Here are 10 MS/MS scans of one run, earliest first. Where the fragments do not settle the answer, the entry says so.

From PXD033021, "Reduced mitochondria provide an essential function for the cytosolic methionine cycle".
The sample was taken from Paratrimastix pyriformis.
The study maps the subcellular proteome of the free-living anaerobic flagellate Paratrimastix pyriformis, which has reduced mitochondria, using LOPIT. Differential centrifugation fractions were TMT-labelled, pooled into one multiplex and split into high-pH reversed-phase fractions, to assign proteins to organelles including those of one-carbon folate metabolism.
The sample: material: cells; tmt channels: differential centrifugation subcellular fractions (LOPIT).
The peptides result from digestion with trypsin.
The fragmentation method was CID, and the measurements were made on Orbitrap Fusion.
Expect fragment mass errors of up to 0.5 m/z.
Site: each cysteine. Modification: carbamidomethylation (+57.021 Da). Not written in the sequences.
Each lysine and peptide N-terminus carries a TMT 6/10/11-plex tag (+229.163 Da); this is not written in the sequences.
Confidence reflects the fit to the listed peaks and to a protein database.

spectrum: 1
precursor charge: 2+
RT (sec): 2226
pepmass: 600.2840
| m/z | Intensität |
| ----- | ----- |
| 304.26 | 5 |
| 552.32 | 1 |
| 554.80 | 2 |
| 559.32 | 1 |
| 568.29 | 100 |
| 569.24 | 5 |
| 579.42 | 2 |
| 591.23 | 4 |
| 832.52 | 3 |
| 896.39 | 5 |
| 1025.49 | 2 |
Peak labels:
* 304.26 = y2+ +ER
* 896.39 = b6+
* 1025.49 = b7+ +E
* 591.23 = prec-H2O++
Top hit: TSM(ox)AMEER
Probability correct: 60%
Not ruled out: TSMAM(ox)EER - 30%
The peaks do not settle the modification site.

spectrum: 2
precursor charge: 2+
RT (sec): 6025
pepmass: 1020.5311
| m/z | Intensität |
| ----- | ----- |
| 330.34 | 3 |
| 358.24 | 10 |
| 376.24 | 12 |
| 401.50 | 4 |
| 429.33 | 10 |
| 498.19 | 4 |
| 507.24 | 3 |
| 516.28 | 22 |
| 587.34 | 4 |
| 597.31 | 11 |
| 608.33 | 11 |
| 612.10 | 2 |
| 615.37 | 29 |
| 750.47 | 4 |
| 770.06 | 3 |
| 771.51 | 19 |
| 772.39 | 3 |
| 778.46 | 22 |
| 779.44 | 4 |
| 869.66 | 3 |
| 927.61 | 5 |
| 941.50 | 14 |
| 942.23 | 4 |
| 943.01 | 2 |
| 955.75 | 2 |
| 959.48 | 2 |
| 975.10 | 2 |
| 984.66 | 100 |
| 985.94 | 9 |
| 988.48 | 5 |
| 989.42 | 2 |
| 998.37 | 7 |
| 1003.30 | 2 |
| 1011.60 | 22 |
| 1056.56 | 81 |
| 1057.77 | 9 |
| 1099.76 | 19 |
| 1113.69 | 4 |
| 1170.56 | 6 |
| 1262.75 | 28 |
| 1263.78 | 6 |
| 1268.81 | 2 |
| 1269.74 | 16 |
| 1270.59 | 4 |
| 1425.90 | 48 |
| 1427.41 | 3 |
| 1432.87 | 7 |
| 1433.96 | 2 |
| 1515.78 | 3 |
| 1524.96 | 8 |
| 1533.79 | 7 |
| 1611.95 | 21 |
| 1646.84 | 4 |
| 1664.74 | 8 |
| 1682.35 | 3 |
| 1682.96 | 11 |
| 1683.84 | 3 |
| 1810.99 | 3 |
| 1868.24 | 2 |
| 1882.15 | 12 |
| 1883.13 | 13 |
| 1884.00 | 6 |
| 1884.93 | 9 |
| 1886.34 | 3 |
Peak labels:
* 376.24 = y1+ +K
* 507.24 = y2+ +M
* 608.33 = y3+ +T
* 771.51 = y4+ +Y
* 927.61 = y6+ +GV
* 984.66 = y7+ +G
* 1099.76 = y8+ +D
* 1262.75 = y9+ +Y
* 1425.90 = y10+ +Y
* 1524.96 = y11+ +V
* 1611.95 = y12+ +S
* 1682.96 = y13+ +A
* 358.24 = b1+ +Q
* 429.33 = b2+ +A
* 516.28 = b3+ +S
* 615.37 = b4+ +V
* 778.46 = b5+ +Y
* 941.50 = b6+ +Y
* 1056.56 = b7+ +D
* 1113.69 = b8+ +G
* 1170.56 = b9+ +G
* 1269.74 = b10+ +V
* 1432.87 = b11+ +Y
* 1533.79 = b12+ +T
* 498.19 = b3-H2O+
* 597.31 = b4-H2O+
* 1515.78 = b12-H2O+
* 1646.84 = b13-H2O+
* 330.34 = a1+
* 401.50 = a2+
* 587.34 = a4+
* 750.47 = a5+
* 1011.60 = prec-H2O++
* 772.39 = y4+ isotope
* 779.44 = b5+ isotope
* 1263.78 = y9+ isotope
* 1270.59 = b10+ isotope
* 1433.96 = b11+ isotope
* 1683.84 = y13+ isotope
Top hit: QASVYYDGGVYTMK
Probability correct: 99%
Not ruled out: none close
Backbone bonds with an ion: 13 of 13

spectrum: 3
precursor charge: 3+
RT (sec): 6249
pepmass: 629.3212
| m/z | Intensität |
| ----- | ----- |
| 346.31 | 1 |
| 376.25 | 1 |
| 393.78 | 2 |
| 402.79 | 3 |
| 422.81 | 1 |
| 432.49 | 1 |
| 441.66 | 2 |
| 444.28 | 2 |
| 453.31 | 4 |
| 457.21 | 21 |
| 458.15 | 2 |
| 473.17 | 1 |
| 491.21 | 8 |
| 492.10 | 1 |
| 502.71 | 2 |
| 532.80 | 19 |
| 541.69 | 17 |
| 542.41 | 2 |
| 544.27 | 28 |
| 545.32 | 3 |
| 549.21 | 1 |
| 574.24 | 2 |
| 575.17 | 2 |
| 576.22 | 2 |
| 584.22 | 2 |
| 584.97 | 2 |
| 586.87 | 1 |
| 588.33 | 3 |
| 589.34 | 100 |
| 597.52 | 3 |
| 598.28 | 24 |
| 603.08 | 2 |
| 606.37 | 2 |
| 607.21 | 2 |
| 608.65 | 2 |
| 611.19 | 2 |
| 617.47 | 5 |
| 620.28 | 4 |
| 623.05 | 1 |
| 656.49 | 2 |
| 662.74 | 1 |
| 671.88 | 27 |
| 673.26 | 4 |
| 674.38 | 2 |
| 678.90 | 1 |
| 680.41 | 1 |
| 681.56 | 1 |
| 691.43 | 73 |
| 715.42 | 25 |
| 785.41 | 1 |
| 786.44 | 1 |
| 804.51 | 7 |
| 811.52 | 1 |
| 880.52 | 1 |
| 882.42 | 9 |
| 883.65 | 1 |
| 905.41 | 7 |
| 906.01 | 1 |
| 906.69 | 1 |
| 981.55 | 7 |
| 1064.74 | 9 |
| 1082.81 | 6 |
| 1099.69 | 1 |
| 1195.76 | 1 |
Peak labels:
* 457.21 = y4+
* 544.27 = y5+ +S
* 691.43 = y6+ +F
* 804.51 = y7+ +I
* 402.79 = y7++
* 905.41 = y8+ +T
* 453.31 = y8++
* 882.42 = b6+
* 981.55 = b7+ +V
* 491.21 = b7++
* 541.69 = b8++ +T
* 598.28 = b9++ +I
* 671.88 = b10++ +F
* 715.42 = b11++ +S
* 393.78 = y7-H2O++
* 532.80 = b8-H2O++
* 589.34 = b9-H2O++
* 458.15 = y4+ isotope
* 545.32 = y5+ isotope
Top hit: TAYDSDVTIFSPQGR
Probability correct: 99%
Not ruled out: none close
Backbone bonds with an ion: 6 of 14

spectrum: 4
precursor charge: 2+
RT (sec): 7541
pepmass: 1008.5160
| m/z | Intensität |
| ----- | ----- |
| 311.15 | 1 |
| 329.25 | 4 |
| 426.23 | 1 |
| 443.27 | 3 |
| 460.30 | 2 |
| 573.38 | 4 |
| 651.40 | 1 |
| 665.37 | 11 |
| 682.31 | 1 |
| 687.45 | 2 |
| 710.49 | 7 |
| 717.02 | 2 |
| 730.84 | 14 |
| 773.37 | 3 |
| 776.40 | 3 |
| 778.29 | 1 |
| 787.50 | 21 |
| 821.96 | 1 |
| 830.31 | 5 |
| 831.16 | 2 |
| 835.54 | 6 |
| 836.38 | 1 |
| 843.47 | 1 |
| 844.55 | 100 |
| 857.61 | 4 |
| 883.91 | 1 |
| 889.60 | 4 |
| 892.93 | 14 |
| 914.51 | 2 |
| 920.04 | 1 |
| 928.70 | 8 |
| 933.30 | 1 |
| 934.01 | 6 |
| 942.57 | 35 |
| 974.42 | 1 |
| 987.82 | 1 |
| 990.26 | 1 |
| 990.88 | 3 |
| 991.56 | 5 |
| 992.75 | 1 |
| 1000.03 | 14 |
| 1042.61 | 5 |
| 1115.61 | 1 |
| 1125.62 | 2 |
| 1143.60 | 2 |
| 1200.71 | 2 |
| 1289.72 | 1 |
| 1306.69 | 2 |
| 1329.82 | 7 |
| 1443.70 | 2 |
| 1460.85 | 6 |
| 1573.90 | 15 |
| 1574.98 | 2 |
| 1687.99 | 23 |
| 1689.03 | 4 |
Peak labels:
* 329.25 = y3+ +PVN
* 443.27 = y4+ +N
* 687.45 = y6+ +ML
* 460.30 = b2+ +MV
* 573.38 = b3+ +L
* 710.49 = b4+ +H
* 857.61 = b5+ +F
* 1042.61 = b7+ +GQ
* 1143.60 = b8+ +T
* 1200.71 = b9+ +G
* 1329.82 = b10+ +E
* 665.37 = b10++
* 1460.85 = b11+ +M
* 730.84 = b11++
* 1573.90 = b12+ +L
* 787.50 = b12++
* 1687.99 = b13+ +N
* 844.55 = b13++
* 892.93 = b14++ +P
* 942.57 = b15++ +V
* 835.54 = b13-H2O++
* 1574.98 = b12+ isotope
* 1689.03 = b13+ isotope
Top hit: MVLHFGQTGEMLNPVN
Probability correct: 99%
Not ruled out: none close
Backbone bonds with an ion: 13 of 15

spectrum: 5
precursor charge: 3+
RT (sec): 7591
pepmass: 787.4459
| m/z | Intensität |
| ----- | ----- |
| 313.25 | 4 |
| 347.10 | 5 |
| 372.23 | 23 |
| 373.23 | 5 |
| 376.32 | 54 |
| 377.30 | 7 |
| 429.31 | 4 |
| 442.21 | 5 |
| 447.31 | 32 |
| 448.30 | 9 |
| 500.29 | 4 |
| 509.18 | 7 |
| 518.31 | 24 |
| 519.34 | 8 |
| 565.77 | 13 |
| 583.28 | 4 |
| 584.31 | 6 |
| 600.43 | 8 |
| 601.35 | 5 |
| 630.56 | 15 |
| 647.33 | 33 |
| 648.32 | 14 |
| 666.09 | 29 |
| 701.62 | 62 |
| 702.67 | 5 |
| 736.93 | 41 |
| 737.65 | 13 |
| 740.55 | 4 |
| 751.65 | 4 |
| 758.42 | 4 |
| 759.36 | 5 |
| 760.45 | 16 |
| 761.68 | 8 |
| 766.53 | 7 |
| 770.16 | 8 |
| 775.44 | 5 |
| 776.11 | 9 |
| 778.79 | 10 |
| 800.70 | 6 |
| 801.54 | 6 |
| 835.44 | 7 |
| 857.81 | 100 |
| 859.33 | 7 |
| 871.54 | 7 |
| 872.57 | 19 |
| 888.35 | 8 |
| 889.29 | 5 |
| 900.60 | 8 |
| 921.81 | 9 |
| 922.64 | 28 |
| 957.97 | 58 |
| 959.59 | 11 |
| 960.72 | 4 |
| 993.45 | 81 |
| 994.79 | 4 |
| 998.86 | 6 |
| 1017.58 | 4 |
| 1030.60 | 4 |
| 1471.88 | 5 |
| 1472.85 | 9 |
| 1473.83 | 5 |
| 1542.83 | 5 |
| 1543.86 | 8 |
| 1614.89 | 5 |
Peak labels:
* 376.32 = y1+ +K
* 447.31 = y2+ +A
* 518.31 = y3+ +A
* 647.33 = y4+ +E
* 760.45 = y5+ +L
* 959.59 = y7+ +AQ
* 372.23 = b2+ +AA
* 1017.58 = b9+
* 565.77 = b10++ +I
* 630.56 = b11++ +E
* 666.09 = b12++ +A
* 701.62 = b13++ +A
* 1472.85 = b14+ +A
* 736.93 = b14++
* 857.81 = b16++ +QL
* 921.81 = b17++ +E
* 957.97 = b18++ +A
* 993.45 = b19++ +A
* 429.31 = y2-H2O+
* 500.29 = y3-H2O+
* 871.54 = y6-NH3+
* 373.23 = b2+ isotope
* 377.30 = y1+ isotope
* 448.30 = y2+ isotope
* 519.34 = y3+ isotope
* 648.32 = y4+ isotope
* 960.72 = y7+ isotope
* 1473.83 = b14+ isotope
Top hit: AAPPPDPAAIEAAAQLEAAK
Probability correct: 99%
Not ruled out: none close
Backbone bonds with an ion: 12 of 19

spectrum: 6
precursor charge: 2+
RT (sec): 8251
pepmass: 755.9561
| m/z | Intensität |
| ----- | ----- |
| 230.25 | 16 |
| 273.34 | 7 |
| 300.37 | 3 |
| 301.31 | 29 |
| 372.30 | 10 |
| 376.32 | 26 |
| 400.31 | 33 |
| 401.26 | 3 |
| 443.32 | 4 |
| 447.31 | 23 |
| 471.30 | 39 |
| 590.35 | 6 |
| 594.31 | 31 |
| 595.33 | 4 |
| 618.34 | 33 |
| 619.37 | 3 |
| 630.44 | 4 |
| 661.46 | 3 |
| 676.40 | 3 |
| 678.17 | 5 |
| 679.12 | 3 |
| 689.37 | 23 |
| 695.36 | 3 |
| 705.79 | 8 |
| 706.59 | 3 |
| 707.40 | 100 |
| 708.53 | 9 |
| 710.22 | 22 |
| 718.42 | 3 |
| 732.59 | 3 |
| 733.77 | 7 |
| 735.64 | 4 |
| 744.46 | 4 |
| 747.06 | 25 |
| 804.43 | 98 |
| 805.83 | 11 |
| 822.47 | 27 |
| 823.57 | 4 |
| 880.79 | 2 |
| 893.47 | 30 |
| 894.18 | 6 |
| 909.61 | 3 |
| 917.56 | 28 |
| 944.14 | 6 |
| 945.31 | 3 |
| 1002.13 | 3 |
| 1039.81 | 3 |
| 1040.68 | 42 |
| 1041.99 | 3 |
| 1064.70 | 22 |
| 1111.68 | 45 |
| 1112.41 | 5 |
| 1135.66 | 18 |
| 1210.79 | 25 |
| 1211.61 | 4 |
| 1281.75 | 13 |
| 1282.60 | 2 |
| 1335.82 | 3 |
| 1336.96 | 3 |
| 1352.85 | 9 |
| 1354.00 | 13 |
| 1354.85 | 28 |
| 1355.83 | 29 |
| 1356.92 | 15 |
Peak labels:
* 376.32 = y1+ +K
* 447.31 = y2+ +A
* 594.31 = y3+ +F
* 707.40 = y4+ +L
* 822.47 = y5+ +D
* 893.47 = y6+ +A
* 1040.68 = y7+ +F
* 1111.68 = y8+ +A
* 1210.79 = y9+ +V
* 301.31 = b1+ +A
* 400.31 = b2+ +V
* 471.30 = b3+ +A
* 618.34 = b4+ +F
* 804.43 = b6+ +AD
* 917.56 = b7+ +L
* 1064.70 = b8+ +F
* 1135.66 = b9+ +A
* 273.34 = a1+
* 372.30 = a2+
* 443.32 = a3+
* 590.35 = a4+
* 661.46 = a5+
* 689.37 = b5+ or y4-H2O+
* 747.06 = prec-H2O++
* 401.26 = b2+ isotope
* 595.33 = y3+ isotope
* 619.37 = b4+ isotope
* 708.53 = y4+ isotope
* 823.57 = y5+ isotope
* 1211.61 = y9+ isotope
Top hit: AVAFADLFAK
Probability correct: 99%
Not ruled out: none close
Backbone bonds with an ion: 9 of 9

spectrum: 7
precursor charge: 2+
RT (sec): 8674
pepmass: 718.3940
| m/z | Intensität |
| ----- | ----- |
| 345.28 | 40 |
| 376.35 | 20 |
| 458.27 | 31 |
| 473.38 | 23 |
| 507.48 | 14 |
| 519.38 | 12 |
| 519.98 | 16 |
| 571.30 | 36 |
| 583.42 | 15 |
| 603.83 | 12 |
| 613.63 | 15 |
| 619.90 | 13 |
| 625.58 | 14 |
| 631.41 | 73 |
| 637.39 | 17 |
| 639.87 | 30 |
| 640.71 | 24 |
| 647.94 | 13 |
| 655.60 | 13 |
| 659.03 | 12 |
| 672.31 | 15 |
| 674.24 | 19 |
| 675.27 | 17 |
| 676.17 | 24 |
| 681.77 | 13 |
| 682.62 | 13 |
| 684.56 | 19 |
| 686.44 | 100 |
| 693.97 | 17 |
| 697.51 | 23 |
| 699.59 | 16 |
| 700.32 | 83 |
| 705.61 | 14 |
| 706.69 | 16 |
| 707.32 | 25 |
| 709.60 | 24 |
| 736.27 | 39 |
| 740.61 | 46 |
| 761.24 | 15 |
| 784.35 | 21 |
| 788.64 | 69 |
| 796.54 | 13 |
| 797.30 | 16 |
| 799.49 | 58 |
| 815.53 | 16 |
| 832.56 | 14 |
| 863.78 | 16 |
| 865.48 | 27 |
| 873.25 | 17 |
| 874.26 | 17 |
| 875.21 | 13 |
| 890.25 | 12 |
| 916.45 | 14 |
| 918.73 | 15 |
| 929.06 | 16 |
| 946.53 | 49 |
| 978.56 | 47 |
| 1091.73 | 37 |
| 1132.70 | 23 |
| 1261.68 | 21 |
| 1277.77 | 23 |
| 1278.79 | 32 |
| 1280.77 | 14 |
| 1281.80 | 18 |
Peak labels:
* 637.39 = y4+
* 736.27 = y5+ +V
* 865.48 = y6+ +E
* 978.56 = y7+ +I
* 1091.73 = y8+ +L
* 345.28 = b1+ +D
* 458.27 = b2+ +L
* 571.30 = b3+ +I
* 700.32 = b4+ +E
* 799.49 = b5+ +V
* 946.53 = b6+ +F
* 1132.70 = b7+ +W
* 1261.68 = b8+ +E
* 709.60 = prec-H2O++
Top hit: DLIEVFWER
Probability correct: 99%
Not ruled out: none close
Backbone bonds with an ion: 8 of 8

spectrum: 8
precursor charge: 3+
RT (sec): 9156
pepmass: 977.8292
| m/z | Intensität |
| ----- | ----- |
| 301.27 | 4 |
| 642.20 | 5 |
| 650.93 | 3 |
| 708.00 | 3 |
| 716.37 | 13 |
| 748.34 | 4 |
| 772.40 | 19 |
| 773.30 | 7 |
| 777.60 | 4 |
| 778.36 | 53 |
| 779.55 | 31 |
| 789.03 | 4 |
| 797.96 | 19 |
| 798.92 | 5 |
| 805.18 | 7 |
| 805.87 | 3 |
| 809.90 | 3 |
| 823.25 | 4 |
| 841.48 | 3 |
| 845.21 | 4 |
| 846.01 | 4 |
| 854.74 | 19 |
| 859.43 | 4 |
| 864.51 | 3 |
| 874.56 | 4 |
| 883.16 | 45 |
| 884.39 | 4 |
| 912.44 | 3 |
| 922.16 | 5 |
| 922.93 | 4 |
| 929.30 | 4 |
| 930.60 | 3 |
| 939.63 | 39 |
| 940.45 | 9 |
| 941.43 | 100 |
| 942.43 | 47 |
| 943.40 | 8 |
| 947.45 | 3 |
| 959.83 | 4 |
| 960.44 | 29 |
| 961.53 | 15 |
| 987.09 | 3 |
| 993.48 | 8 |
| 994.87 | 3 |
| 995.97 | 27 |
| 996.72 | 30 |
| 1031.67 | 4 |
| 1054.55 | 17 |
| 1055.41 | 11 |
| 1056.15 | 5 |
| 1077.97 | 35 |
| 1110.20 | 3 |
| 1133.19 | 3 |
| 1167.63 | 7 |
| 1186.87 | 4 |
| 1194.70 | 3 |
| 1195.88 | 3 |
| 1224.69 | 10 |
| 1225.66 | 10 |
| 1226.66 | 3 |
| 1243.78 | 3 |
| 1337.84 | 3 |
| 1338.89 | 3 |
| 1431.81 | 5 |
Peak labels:
* 778.36 = y6+
* 941.43 = y7+ +Y
* 1054.55 = y8+ +L
* 1224.69 = y10+ +GL
* 1337.84 = y11+ +L
* 301.27 = b1+ +A
* 772.40 = b6+
* 859.43 = b7+ +S
* 960.44 = b8+ +T
* 1431.81 = b12+
* 716.37 = b12++
* 797.96 = b13++ +Y
* 854.74 = b14++ +L
* 883.16 = b15++ +G
* 939.63 = b16++ +L
* 995.97 = b17++ +L
* 1077.97 = b18++ +Y
* 841.48 = b7-H2O+
* 930.60 = b16-H2O++
* 773.30 = b6+ isotope
* 779.55 = y6+ isotope
* 942.43 = y7+ isotope
* 961.53 = b8+ isotope
* 1055.41 = y8+ isotope
* 1225.66 = y10+ isotope
* 1338.89 = y11+ isotope
Top hit: APSSTVSTPQDMYLGLLYPTEEFR
Probability correct: 90%
Not ruled out: none close
Backbone bonds with an ion: 11 of 23

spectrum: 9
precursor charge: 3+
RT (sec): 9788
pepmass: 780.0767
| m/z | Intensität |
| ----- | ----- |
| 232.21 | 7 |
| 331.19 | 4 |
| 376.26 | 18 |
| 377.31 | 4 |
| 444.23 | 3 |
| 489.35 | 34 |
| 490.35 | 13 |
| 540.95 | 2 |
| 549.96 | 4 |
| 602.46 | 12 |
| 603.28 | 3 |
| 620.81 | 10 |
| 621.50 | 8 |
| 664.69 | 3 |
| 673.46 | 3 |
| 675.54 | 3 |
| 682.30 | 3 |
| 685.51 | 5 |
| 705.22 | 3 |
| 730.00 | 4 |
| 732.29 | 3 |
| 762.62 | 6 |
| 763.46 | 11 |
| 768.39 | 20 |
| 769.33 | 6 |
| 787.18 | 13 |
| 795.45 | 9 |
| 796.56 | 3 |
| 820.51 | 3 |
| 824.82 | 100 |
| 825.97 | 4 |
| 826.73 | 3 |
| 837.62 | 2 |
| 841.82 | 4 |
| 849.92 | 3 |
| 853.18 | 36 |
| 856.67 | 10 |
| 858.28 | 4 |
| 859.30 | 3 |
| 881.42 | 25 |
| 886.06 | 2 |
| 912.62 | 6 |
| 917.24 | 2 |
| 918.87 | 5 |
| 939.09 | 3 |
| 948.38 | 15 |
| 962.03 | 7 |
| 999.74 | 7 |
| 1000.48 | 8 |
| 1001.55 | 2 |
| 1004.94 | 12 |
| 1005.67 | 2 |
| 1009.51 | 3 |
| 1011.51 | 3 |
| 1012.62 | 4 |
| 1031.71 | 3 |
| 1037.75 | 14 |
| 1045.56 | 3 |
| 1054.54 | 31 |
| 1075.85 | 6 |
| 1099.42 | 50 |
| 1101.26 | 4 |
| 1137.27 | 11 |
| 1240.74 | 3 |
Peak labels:
* 232.21 = y2+ +GR
* 331.19 = y3+ +V
* 444.23 = y4+ +L
* 1240.74 = y12+
* 620.81 = y12++
* 682.30 = b4+
* 795.45 = b5+ +L
* 912.62 = b15++
* 948.38 = b16++ +A
* 1004.94 = b17++ +L
* 1054.54 = b18++ +V
* 763.46 = y15-H2O++
* 796.56 = b5+ isotope
Top hit: SFFALTDSPGDLDDLALVGR
Probability correct: 90%
Not ruled out: none close
Backbone bonds with an ion: 7 of 19

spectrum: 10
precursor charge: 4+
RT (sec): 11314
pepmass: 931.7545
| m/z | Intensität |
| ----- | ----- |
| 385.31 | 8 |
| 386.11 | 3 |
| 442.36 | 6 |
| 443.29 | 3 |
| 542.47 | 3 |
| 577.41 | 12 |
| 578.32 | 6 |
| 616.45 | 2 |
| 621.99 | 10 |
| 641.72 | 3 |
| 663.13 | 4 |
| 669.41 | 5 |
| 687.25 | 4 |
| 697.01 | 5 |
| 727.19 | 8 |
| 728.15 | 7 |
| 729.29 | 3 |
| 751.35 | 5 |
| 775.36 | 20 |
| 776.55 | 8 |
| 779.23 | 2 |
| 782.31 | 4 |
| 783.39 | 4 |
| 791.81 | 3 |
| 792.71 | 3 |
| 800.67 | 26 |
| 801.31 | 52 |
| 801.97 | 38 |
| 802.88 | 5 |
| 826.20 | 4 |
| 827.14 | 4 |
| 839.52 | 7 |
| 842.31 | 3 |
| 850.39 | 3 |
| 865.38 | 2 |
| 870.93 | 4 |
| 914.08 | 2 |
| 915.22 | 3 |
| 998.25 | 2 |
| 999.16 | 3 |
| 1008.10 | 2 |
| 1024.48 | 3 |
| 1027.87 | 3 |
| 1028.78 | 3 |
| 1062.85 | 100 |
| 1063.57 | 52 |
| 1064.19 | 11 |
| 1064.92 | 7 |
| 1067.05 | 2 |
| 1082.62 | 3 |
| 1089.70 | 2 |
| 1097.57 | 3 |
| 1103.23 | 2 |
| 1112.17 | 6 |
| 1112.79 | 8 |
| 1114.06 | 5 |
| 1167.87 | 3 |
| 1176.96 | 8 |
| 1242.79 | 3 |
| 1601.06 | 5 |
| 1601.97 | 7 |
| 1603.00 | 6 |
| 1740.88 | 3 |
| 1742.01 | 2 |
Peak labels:
* 385.31 = y3+ +PLR
* 442.36 = y4+ +G
* 669.41 = y6+ +QV
* 839.52 = y8+ +GI
* 1062.85 = y20++
* 1112.17 = y21++ +V
* 577.41 = b3+ +FSI
* 775.36 = b5+ +PT
* 1082.62 = b8+ +PPI
* 1242.79 = b9+ +C
* 621.99 = b9++
* 801.31 = b12++ +MQV
* 578.32 = b3+ isotope
* 776.55 = b5+ isotope
Top hit: FSIPTPPICMQVPPFMTPVDLVSTGIQVGPLR
Probability correct: 90%
Not ruled out: none close
Backbone bonds with an ion: 10 of 31